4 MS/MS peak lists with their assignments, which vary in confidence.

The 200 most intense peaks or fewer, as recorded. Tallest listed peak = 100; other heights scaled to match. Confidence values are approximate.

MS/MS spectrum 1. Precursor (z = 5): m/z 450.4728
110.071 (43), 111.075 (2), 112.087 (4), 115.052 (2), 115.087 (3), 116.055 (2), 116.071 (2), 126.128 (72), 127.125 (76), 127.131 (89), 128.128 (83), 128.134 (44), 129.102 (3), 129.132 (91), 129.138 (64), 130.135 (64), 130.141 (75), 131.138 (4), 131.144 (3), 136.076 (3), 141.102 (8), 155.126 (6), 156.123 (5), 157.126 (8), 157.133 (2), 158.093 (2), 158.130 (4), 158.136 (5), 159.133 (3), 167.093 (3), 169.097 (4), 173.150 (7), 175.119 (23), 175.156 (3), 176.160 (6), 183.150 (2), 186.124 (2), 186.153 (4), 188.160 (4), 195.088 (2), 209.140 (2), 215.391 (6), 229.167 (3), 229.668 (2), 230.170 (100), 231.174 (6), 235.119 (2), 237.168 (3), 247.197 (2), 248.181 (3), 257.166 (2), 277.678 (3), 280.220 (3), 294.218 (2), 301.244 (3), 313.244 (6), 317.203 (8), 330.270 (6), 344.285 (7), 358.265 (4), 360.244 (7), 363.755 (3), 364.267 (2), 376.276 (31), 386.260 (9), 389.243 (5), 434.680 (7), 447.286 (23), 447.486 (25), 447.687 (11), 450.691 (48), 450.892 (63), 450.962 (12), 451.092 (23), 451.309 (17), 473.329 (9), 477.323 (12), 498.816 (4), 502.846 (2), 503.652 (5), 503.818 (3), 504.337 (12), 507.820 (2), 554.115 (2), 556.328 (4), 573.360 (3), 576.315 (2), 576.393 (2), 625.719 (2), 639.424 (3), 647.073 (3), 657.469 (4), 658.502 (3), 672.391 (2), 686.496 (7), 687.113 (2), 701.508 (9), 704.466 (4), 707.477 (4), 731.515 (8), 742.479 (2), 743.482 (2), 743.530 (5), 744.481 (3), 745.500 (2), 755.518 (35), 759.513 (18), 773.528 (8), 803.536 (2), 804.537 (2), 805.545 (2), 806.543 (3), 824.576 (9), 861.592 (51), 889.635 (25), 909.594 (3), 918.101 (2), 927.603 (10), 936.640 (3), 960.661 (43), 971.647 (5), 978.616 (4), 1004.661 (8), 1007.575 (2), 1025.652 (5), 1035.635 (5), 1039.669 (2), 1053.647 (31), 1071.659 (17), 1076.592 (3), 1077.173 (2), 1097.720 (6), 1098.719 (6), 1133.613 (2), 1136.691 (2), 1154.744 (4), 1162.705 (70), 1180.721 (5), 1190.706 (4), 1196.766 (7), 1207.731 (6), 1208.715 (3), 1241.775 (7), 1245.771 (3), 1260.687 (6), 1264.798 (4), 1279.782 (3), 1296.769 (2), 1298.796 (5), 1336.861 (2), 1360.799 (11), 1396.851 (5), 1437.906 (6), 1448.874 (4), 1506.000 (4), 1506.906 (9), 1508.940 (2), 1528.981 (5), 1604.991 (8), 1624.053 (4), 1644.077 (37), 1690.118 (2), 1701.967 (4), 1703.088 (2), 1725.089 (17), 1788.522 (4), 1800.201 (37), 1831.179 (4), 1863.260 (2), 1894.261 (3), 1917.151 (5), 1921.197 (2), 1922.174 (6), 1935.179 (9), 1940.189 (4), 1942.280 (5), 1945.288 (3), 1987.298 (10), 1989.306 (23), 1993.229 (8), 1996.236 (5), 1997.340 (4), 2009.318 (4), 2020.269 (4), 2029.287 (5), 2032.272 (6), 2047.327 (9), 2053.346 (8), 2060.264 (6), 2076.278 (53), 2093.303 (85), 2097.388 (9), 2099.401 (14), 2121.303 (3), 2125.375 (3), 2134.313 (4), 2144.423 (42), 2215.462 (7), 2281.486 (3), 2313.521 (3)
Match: (tmt)-VK(tmt)S(ph)PGSGHVK(tmt)QK(tmt) 70% or (tmt)-VK(tmt)SPGS(ph)GHVK(tmt)QK(tmt) 30%
The fragments leave the site open.
Protein match: Tripartite motif-containing protein 2 (TRIM2, Q9C040); Position in protein: 438-449
Interpreted peaks (best match): 110.071 = H immonium; 111.075 = H immonium M+1; 126.128 = reporter ion; 127.125 = reporter ion; 127.131 = reporter ion; 128.128 = reporter ion; 128.134 = reporter ion; 129.132 = reporter ion; 129.138 = reporter ion; 130.135 = reporter ion; 130.141 = reporter ion; 131.138 = reporter ion; 131.144 = reporter ion; 230.170 = tag ion; 231.174 = tag ion M+1; 301.244 = a1; 358.265 = y1-H2O; 376.276 = y1; 498.816 = b6-H3PO4++; 504.337 = y2; 576.315 = b7++; 658.502 = a2; 686.496 = b2; 755.518 = b3-H3PO4; 861.592 = y3; 909.594 = b5-H3PO4; 960.661 = y4; 1007.575 = b5; 1053.647 = b7-H3PO4; 1076.592 = b6-H2O; 1097.720 = y5; 1098.719 = y5 M+1; 1133.613 = b7-H2O; 1154.744 = y6; 1190.706 = b8-H3PO4; 1241.775 = y7; 1298.796 = y8

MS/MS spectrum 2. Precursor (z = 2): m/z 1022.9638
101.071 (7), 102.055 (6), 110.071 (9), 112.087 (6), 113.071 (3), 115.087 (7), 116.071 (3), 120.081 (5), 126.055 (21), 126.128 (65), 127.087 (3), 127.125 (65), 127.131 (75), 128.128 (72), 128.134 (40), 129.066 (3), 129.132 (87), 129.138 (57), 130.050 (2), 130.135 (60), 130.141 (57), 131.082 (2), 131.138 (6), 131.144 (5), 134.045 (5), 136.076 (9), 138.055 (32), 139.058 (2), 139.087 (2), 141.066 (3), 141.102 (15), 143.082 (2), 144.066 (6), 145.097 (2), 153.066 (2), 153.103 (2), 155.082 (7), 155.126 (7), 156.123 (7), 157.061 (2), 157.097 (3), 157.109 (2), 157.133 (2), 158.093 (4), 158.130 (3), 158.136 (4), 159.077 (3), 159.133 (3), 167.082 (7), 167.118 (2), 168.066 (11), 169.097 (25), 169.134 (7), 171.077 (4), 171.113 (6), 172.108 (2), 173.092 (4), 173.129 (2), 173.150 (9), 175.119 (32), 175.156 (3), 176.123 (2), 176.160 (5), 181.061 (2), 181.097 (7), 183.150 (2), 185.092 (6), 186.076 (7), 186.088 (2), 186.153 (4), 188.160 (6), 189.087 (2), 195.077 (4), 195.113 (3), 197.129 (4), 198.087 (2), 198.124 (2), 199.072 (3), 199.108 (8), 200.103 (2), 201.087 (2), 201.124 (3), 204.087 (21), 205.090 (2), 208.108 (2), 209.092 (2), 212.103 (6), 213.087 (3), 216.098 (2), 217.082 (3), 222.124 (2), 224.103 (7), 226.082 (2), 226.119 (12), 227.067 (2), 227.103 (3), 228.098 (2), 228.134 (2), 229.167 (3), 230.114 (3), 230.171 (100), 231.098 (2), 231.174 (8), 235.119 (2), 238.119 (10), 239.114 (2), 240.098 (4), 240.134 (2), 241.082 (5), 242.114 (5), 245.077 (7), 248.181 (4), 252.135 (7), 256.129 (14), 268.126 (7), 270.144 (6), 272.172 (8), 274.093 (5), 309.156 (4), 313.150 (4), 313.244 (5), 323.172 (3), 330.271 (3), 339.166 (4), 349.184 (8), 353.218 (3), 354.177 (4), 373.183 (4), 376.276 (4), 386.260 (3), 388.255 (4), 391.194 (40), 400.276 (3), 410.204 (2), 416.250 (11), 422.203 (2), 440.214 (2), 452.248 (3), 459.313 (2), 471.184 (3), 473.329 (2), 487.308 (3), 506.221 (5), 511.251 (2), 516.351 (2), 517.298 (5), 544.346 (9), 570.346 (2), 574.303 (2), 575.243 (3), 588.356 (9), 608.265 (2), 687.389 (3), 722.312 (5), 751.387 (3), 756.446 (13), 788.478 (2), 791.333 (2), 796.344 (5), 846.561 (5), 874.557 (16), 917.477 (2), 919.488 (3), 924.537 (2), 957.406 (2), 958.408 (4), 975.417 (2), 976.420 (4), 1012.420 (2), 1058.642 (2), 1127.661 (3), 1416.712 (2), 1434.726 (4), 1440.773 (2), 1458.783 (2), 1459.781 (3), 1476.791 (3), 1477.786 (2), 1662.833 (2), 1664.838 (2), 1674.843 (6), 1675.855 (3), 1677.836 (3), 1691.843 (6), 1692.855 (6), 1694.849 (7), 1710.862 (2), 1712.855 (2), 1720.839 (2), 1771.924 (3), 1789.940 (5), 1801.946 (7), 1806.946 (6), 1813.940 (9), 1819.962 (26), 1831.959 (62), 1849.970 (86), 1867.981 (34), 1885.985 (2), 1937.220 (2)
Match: (tmt)-WTK(tmt)PSS(ph)FS(ph)DSER 45% or (tmt)-WTK(tmt)PS(ph)SFS(ph)DSER 40%
The fragments leave the site open.
Protein match: LEM domain-containing protein 2 (LEMD2, Q8NC56); Position in protein: 492-503
Interpreted peaks (best match): 102.055 = E immonium; 112.087 = R-NH3 immonium; 120.081 = F immonium; 126.128 = reporter ion; 127.125 = reporter ion; 127.131 = reporter ion; 128.128 = reporter ion; 128.134 = reporter ion; 129.132 = reporter ion; 129.138 = reporter ion; 130.135 = reporter ion; 130.141 = reporter ion; 131.138 = reporter ion; 131.144 = reporter ion; 157.109 = y1-H2O; 158.093 = y1-NH3; 175.119 = y1; 176.123 = y1 M+1; 230.171 = tag ion; 231.174 = tag ion M+1; 373.183 = y3-H2O; 388.255 = a1; 391.194 = y3; 416.250 = b1; 506.221 = y4; 517.298 = b2; 575.243 = y5-H3PO4; 722.312 = y6-H3PO4; 846.561 = a3; 874.557 = b3; 1058.642 = b5; 1127.661 = b6-H3PO4

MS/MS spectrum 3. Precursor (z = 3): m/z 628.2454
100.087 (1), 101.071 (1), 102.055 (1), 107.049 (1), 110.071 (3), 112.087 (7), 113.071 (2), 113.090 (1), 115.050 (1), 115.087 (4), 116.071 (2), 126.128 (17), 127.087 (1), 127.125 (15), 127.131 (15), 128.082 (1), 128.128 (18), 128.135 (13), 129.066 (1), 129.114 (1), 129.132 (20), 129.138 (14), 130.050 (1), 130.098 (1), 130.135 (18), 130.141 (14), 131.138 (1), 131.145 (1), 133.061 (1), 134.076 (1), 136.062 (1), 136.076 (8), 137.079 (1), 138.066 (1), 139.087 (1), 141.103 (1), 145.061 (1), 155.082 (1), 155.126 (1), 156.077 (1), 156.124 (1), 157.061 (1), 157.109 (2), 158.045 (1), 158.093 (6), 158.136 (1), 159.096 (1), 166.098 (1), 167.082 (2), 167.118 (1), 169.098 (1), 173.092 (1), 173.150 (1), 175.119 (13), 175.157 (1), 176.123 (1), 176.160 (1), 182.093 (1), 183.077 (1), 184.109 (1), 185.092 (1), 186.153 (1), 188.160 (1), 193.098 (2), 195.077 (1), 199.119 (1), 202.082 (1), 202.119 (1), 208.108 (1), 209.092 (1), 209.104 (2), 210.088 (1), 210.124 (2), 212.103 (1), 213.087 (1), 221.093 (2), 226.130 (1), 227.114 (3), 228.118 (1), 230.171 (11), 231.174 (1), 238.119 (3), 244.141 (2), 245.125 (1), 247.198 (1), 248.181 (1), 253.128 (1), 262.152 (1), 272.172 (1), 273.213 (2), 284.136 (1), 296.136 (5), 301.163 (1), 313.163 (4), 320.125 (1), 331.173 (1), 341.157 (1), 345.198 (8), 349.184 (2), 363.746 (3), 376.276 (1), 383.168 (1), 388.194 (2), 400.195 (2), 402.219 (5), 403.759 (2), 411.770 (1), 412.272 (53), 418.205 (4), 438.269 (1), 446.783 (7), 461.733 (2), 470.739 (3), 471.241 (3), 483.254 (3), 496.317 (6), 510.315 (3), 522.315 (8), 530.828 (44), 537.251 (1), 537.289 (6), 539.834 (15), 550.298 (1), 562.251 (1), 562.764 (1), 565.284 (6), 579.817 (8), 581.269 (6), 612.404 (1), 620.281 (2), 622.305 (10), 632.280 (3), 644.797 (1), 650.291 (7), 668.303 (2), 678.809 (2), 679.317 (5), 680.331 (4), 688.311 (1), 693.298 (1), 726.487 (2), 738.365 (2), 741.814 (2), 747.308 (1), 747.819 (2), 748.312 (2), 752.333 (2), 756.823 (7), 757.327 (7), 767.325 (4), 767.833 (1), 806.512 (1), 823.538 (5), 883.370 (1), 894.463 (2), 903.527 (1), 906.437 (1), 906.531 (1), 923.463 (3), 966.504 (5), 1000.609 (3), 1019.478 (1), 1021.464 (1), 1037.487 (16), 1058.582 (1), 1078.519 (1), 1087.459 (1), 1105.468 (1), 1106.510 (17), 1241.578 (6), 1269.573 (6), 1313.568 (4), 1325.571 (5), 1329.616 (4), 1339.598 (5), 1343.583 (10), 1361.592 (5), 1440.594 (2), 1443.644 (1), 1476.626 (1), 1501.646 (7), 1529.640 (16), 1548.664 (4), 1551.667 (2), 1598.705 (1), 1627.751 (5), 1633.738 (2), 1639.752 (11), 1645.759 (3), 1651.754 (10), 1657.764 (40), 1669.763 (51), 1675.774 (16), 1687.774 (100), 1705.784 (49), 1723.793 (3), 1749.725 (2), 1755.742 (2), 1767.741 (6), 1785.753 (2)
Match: (tmt)-DGYGGSRDS(ph)YSSS(ph)R 45% or (tmt)-DGYGGSRDS(ph)YS(ph)SSR 40% or (tmt)-DGYGGSRDS(ph)YSS(ph)SR 5%
The fragments leave the site open.
Interpreted peaks (best match): 112.087 = R-NH3 immonium; 113.090 = R-NH3 immonium M+1; 126.128 = reporter ion; 127.125 = reporter ion; 127.131 = reporter ion; 128.128 = reporter ion; 128.135 = reporter ion; 129.114 = R immonium; 129.132 = reporter ion; 129.138 = reporter ion; 130.135 = reporter ion; 130.141 = reporter ion; 131.138 = reporter ion; 131.145 = reporter ion; 136.076 = Y immonium; 137.079 = Y immonium M+1; 157.109 = y1-H2O; 158.093 = y1-NH3; 159.096 = y1-NH3 M+1; 175.119 = y1; 176.123 = y1 M+1; 230.171 = tag ion; 231.174 = tag ion M+1; 244.141 = y2-H3PO4; 331.173 = y3-H3PO4; 345.198 = b1; 402.219 = b2; 418.205 = y4-H3PO4; 461.733 = b7++; 537.289 = a3; 565.284 = b3; 581.269 = y5-H3PO4; 622.305 = b4; 678.809 = b11-H3PO4++; 1019.478 = b8-H2O; 1037.487 = b8; 1106.510 = b9-H3PO4; 1269.573 = b10-H3PO4; 1443.644 = b12-H3PO4

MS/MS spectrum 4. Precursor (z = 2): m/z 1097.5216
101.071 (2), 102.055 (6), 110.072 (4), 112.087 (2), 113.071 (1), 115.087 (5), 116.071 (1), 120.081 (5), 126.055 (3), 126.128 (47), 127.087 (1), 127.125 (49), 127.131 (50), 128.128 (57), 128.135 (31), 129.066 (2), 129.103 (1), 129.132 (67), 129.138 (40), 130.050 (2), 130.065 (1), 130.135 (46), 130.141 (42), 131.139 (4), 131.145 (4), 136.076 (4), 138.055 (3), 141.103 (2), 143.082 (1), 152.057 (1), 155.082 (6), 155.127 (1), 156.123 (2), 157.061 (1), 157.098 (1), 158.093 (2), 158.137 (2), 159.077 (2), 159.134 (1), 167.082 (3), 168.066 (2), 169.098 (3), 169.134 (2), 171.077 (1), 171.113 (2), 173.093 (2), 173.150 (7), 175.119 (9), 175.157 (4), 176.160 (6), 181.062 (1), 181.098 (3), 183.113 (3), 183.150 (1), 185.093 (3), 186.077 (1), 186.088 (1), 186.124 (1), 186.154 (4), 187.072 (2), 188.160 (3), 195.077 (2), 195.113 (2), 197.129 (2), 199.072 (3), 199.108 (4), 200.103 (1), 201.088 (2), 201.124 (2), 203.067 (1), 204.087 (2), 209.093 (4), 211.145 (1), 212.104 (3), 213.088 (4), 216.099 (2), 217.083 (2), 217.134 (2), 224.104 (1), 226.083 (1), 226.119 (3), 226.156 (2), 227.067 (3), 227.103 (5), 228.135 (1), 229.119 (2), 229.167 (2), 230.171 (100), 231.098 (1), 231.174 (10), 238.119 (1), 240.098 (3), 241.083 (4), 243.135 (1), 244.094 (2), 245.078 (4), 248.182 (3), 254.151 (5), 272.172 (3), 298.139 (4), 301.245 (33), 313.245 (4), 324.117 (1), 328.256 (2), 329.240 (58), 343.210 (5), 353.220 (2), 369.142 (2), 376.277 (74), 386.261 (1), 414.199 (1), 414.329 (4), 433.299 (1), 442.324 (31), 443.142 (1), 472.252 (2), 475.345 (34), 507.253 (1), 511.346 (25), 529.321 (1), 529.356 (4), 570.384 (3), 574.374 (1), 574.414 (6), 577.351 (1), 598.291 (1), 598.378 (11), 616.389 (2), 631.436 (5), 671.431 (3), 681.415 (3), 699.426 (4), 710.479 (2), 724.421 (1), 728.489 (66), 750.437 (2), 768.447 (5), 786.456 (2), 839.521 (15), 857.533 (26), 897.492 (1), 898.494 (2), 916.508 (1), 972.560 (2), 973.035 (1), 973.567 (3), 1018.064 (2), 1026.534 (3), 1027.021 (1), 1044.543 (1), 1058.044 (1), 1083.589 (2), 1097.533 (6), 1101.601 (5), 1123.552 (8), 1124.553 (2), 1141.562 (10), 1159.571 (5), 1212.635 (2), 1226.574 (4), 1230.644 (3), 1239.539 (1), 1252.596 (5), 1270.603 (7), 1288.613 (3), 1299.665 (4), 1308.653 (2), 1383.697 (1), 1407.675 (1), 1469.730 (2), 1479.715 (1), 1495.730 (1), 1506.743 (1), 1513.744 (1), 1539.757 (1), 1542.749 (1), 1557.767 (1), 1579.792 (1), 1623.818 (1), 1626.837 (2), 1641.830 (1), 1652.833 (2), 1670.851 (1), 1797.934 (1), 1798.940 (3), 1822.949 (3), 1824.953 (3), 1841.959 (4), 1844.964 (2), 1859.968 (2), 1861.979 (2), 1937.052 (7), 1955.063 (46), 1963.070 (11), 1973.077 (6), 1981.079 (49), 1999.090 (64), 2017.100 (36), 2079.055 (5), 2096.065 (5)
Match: (tmt)-VLSST(ph)S(ph)EEDEPGVVK(tmt) 85% or (tmt)-VLSS(ph)TS(ph)EEDEPGVVK(tmt) 10%
The fragments leave the site open.
Monoisotopic mass: 2193.0261 Da; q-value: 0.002; Protein match: Nuclear receptor coactivator 7 (NCOA7, Q8NI08); Position in protein: 206-220
Interpreted peaks (best match): 102.055 = E immonium; 126.128 = reporter ion; 127.087 = internal PG-CO; 127.125 = reporter ion; 127.131 = reporter ion; 128.128 = reporter ion; 128.135 = reporter ion; 129.103 = internal GV-CO; 129.132 = reporter ion; 129.138 = reporter ion; 130.135 = reporter ion; 130.141 = reporter ion; 131.139 = reporter ion; 131.145 = reporter ion; 155.082 = internal PG; 157.098 = internal GV; 183.113 = internal LS-H2O; 199.108 = internal EP-CO; 201.124 = internal LS; 209.093 = internal EP-H2O; 217.083 = internal ED-CO; 227.067 = internal ED-H2O; 227.103 = internal EP; 230.171 = tag ion; 231.174 = tag ion M+1; 245.078 = internal ED; 254.151 = internal PGV; 301.245 = a1; 329.240 = b1; 353.220 = internal PGVV; 376.277 = y1; 414.329 = a2; 442.324 = b2; 475.345 = y2; 511.346 = b3-H2O; 529.356 = b3; 574.414 = y3; 598.378 = b4-H2O; 616.389 = b4; 631.436 = y4; 699.426 = b5-H3PO4; 728.489 = y5; 839.521 = y6-H2O; 857.533 = y6; 972.560 = y7; 973.567 = y7 M+1; 1083.589 = y8-H2O; 1101.601 = y8; 1212.635 = y9-H2O; 1230.644 = y9; 1239.539 = b9-H3PO4; 1299.665 = y10-H3PO4

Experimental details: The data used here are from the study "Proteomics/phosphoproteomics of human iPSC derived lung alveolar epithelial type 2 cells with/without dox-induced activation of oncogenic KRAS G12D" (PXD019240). Organism of origin: Homo sapiens. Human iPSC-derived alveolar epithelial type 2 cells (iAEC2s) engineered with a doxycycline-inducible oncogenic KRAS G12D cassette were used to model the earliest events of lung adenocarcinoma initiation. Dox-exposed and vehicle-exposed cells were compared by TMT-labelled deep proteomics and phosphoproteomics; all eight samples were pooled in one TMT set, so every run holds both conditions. The digestion used trypsin. The data come from Q Exactive HF-X. Charge deconvolution was applied to those fragments whose charge was readable.